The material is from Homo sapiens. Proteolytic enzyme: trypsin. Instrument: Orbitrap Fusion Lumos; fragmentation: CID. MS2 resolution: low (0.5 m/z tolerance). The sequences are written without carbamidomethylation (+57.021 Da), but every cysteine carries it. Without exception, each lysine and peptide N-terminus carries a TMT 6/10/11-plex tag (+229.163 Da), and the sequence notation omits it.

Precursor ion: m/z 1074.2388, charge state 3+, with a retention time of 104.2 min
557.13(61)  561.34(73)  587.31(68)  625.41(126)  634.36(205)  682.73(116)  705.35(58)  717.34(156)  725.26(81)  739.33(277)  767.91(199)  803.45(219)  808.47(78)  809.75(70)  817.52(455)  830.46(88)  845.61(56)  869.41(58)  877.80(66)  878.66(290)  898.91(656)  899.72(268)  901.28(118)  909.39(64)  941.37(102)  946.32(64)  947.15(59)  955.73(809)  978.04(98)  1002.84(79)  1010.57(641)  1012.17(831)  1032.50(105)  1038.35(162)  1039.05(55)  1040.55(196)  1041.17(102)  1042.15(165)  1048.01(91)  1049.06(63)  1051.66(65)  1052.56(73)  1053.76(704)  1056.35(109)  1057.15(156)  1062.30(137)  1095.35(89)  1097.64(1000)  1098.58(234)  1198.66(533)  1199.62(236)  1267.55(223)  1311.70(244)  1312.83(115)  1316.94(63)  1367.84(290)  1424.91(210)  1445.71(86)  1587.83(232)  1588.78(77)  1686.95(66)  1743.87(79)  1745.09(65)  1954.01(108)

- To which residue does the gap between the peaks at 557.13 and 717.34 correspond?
  That is a gap of 160.21, so it matches cysteine (C) with carbamidomethylation (residue mass 160.03).

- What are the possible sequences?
  TPECPSHTQPLGVYLLTPAVQDLWLR
Probability correct: 99%
Other candidates: none found

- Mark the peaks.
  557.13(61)[b3]  561.34(73)[unknown]  587.31(68)[y4]  625.41(126)[unknown]  634.36(205)[b9 2+]  682.73(116)[b10 2+]  705.35(58)[unknown]  717.34(156)[b4]  725.26(81)[unknown]  739.33(277)[b11 2+]  767.91(199)[b12 2+]  803.45(219)[y21 3+]  808.47(78)[b13-H2O 2+]  809.75(70)[unknown]  817.52(455)[b13 2+]  830.46(88)[y6]  845.61(56)[unknown]  869.41(58)[unknown]  877.80(66)[unknown]  878.66(290)[unknown]  898.91(656)[b14 2+]  899.72(268)[unknown]  901.28(118)[b6]  909.39(64)[unknown]  941.37(102)[unknown]  946.32(64)[unknown]  947.15(59)[unknown]  955.73(809)[b15 2+]  978.04(98)[y17 2+]  1002.84(79)[unknown]  1010.57(641)[unknown]  1012.17(831)[b16 2+]  1032.50(105)[unknown]  1038.35(162)[b7]  1039.05(55)[unknown]  1040.55(196)[unknown]  1041.17(102)[unknown]  1042.15(165)[unknown]  1048.01(91)[unknown]  1049.06(63)[unknown]  1051.66(65)[unknown]  1052.56(73)[unknown]  1053.76(704)[b17-H2O 2+]  1056.35(109)[unknown]  1057.15(156)[unknown]  1062.30(137)[unknown]  1095.35(89)[unknown]  1097.64(1000)[y9]  1098.58(234)[y9 iso1]  1198.66(533)[y10]  1199.62(236)[y10 iso1]  1267.55(223)[b9]  1311.70(244)[y11]  1312.83(115)[y11 iso1]  1316.94(63)[unknown]  1367.84(290)[unknown]  1424.91(210)[y12]  1445.71(86)[y25 2+]  1587.83(232)[y13]  1588.78(77)[y13 iso1]  1686.95(66)[y14]  1743.87(79)[y15]  1745.09(65)[unknown]  1954.01(108)[y17]

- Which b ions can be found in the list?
  b3, b4, b6, b7, b9, b10, b11, b12, b13, b14, b15 and b16.

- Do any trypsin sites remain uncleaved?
  None.

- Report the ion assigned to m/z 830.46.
  The peak at m/z 830.46 is y6: the last 6 residues (QDLWLR), charge 1+.